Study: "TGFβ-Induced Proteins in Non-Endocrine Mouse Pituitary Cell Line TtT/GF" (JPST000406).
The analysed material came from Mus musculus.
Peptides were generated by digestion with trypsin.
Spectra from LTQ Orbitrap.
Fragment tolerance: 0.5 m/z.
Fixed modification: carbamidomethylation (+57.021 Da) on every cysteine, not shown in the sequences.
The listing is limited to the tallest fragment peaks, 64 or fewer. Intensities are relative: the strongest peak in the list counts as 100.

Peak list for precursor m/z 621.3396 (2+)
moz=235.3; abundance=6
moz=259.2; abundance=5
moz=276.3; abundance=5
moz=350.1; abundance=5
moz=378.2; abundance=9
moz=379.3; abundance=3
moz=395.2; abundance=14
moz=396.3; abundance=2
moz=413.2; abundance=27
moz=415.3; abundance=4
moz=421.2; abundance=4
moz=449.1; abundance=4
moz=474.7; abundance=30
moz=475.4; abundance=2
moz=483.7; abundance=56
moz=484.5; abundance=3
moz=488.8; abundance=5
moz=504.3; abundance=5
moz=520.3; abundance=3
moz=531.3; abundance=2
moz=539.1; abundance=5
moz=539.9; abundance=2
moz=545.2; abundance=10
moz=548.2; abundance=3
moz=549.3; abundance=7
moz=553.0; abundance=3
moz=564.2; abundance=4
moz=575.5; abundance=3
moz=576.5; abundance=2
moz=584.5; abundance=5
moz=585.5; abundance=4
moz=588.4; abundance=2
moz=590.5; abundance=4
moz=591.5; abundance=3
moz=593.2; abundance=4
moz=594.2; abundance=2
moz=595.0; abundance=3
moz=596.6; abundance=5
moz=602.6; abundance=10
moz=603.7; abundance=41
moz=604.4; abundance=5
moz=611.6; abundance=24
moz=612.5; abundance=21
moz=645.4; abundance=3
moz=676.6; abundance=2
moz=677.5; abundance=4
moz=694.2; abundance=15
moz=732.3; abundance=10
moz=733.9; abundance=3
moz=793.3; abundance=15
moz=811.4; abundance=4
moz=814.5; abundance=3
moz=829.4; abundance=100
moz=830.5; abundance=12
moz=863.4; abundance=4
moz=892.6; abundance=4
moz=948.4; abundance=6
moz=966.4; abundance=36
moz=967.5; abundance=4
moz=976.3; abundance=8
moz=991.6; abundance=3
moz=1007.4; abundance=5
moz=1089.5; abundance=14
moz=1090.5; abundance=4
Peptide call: FQHPSHELLK(+6), near certain
Elemental formula: C51[13C]6H86N16O15; Calculated mass: 1240.6660 Da; Share of listed intensity explained: 55%; Bond coverage: 7 of 9; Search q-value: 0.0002; Source protein: La-related protein 1 (Larp1, Q6ZQ58); Organism: Mus musculus; Measured neutral mass: 1240.665 Da
Peak identities:
moz=235.3; abundance=6; annotation=unassigned
moz=259.2; abundance=5; annotation=b2-NH3
moz=276.3; abundance=5; annotation=unassigned
moz=350.1; abundance=5; annotation=unassigned
moz=378.2; abundance=9; annotation=unassigned
moz=379.3; abundance=3; annotation=unassigned
moz=395.2; abundance=14; annotation=b3-H2O
moz=396.3; abundance=2; annotation=b3-H2O isotope
moz=413.2; abundance=27; annotation=b3
moz=415.3; abundance=4; annotation=unassigned
moz=421.2; abundance=4; annotation=unassigned
moz=449.1; abundance=4; annotation=unassigned
moz=474.7; abundance=30; annotation=y8-H2O++
moz=475.4; abundance=2; annotation=unassigned
moz=483.7; abundance=56; annotation=y8++
moz=484.5; abundance=3; annotation=unassigned
moz=488.8; abundance=5; annotation=unassigned
moz=504.3; abundance=5; annotation=unassigned
moz=520.3; abundance=3; annotation=unassigned
moz=531.3; abundance=2; annotation=unassigned
moz=539.1; abundance=5; annotation=unassigned
moz=539.9; abundance=2; annotation=unassigned
moz=545.2; abundance=10; annotation=b9++
moz=548.2; abundance=3; annotation=unassigned
moz=549.3; abundance=7; annotation=unassigned
moz=553.0; abundance=3; annotation=unassigned
moz=564.2; abundance=4; annotation=unassigned
moz=575.5; abundance=3; annotation=unassigned
moz=576.5; abundance=2; annotation=unassigned
moz=584.5; abundance=5; annotation=unassigned
moz=585.5; abundance=4; annotation=unassigned
moz=588.4; abundance=2; annotation=unassigned
moz=590.5; abundance=4; annotation=unassigned
moz=591.5; abundance=3; annotation=unassigned
moz=593.2; abundance=4; annotation=unassigned
moz=594.2; abundance=2; annotation=unassigned
moz=595.0; abundance=3; annotation=unassigned
moz=596.6; abundance=5; annotation=unassigned
moz=602.6; abundance=10; annotation=unassigned
moz=603.7; abundance=41; annotation=unassigned
moz=604.4; abundance=5; annotation=unassigned
moz=611.6; abundance=24; annotation=unassigned
moz=612.5; abundance=21; annotation=unassigned
moz=645.4; abundance=3; annotation=y5
moz=676.6; abundance=2; annotation=unassigned
moz=677.5; abundance=4; annotation=unassigned
moz=694.2; abundance=15; annotation=unassigned
moz=732.3; abundance=10; annotation=y6
moz=733.9; abundance=3; annotation=unassigned
moz=793.3; abundance=15; annotation=unassigned
moz=811.4; abundance=4; annotation=y7-H2O
moz=814.5; abundance=3; annotation=unassigned
moz=829.4; abundance=100; annotation=y7
moz=830.5; abundance=12; annotation=y7 isotope
moz=863.4; abundance=4; annotation=b7
moz=892.6; abundance=4; annotation=unassigned
moz=948.4; abundance=6; annotation=unassigned
moz=966.4; abundance=36; annotation=y8
moz=967.5; abundance=4; annotation=y8 isotope
moz=976.3; abundance=8; annotation=b8
moz=991.6; abundance=3; annotation=unassigned
moz=1007.4; abundance=5; annotation=unassigned
moz=1089.5; abundance=14; annotation=b9
moz=1090.5; abundance=4; annotation=b9 isotope